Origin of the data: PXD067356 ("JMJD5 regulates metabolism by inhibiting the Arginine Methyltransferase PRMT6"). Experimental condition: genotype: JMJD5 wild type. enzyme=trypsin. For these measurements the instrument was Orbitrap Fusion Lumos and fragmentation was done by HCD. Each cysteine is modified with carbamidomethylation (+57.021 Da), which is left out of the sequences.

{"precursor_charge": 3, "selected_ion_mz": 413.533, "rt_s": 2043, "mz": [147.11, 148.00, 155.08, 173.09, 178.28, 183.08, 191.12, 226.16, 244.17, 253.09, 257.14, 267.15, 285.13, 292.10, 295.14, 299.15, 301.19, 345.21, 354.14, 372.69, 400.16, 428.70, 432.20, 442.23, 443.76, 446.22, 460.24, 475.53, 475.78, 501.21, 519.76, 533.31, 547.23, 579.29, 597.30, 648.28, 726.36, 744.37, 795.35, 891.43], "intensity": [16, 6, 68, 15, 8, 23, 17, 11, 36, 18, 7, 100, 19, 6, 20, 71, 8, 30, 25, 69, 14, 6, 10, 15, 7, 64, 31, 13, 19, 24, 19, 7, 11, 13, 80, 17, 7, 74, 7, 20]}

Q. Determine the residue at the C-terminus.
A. Residue: lysine (K).

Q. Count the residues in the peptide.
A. 10 amino acid residues.

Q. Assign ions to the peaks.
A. 147.11 y1, 244.17 y2, 345.21 y3, 460.24 y4, 597.30 y5, 299.15 y5^2, 744.37 y6, 372.69 y6^2, 891.43 y7, 446.22 y7^2, 519.76 y8^2, 226.16 y2-18, 442.23 y4-18, 579.29 y5-18, 726.36 y6-18, 183.08 b2-18, 173.09 a2, 253.09 internal-HD, 257.14 internal-FH-28, 267.15 internal-FF-28, 285.13 internal-FH, 295.14 internal-FF, 354.14 internal-HDT, 400.16 internal-FHD, 432.20 internal-FFH, 501.21 internal-FHDT, 547.23 internal-FFHD

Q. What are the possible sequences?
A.
- EAFFFHDTPK - confident

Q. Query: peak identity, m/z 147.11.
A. The peak at m/z 147.11 comes from y1, that is, the last residue (K), charge 1+.